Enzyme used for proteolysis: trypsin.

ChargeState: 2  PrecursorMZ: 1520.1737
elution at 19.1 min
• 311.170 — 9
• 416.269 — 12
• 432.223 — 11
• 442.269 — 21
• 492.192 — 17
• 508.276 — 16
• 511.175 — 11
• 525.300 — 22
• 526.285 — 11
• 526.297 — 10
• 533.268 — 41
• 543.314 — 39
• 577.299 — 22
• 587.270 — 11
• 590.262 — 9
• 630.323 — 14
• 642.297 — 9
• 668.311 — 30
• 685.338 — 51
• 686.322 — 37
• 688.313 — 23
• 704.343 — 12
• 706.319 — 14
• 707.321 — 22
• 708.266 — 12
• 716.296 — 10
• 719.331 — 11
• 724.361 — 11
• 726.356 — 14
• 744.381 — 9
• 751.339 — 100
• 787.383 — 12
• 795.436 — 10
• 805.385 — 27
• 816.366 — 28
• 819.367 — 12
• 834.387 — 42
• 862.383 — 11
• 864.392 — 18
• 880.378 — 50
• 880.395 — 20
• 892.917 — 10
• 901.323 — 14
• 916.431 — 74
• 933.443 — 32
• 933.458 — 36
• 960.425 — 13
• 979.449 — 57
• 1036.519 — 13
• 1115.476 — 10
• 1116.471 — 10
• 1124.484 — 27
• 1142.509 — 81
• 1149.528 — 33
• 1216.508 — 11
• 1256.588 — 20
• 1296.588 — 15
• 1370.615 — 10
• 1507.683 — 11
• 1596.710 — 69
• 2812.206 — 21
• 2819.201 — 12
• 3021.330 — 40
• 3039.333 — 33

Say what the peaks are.
311.17: b3-H2O, 432.22: y4, 442.27: b4, 492.19: internal-TC[Carbamidomethyl]MV, 525.30: b5-H2O, 526.29: b5-NH3, 533.27: y5, 543.31: b5, 685.34: b6-H2O, 686.32: b6-NH3, 751.34: y6, 816.37: b7-H2O, 834.39: b7, 880.38: y7, 916.43: b8-NH3, 933.46: b8, 979.45: y8, 1124.48: y9-H2O, 1142.51: y9, 1149.53: b10, 1296.59: b11, 1370.62: y11, 1596.71: y13, 2812.21: y23, 2819.20: b23-NH3, 3039.33: prec

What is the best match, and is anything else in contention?
QVTLTC[Carbamidomethyl]MVTDFM[Oxidation]PEDIYVEW[Dioxidation]TNNGK, 0.90

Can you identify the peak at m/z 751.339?
The m/z 751.339 peak is y6, meaning the last 6 residues (WTNNGK), charge 1+.

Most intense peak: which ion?
The peak at m/z 751.339 comes from y6, that is, the last 6 residues (WTNNGK), charge 1+.

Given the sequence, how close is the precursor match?
Against the calculated m/z of 1520.1747, the error is -0.6 ppm.

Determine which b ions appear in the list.
b4, b5, b7, b8, b10 and b11.